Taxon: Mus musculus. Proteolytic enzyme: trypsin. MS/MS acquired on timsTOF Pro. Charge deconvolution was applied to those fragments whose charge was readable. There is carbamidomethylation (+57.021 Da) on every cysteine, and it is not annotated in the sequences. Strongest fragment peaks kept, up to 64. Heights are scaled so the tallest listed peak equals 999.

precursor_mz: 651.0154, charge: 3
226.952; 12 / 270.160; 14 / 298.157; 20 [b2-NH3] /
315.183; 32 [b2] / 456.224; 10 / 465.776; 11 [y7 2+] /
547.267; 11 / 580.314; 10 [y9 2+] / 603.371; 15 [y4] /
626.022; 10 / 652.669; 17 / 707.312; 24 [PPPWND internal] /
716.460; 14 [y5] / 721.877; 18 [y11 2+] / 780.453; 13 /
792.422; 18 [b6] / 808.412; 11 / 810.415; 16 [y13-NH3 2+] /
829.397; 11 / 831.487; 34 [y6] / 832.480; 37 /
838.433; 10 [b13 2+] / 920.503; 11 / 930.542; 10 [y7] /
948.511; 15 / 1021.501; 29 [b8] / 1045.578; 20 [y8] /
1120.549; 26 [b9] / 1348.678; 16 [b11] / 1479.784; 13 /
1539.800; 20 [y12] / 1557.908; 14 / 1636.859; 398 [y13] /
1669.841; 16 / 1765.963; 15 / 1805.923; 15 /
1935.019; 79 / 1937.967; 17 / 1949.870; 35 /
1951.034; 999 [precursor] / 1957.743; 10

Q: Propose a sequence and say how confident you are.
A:
- WKPPPWNDVDILK[+86.0368]EK | probable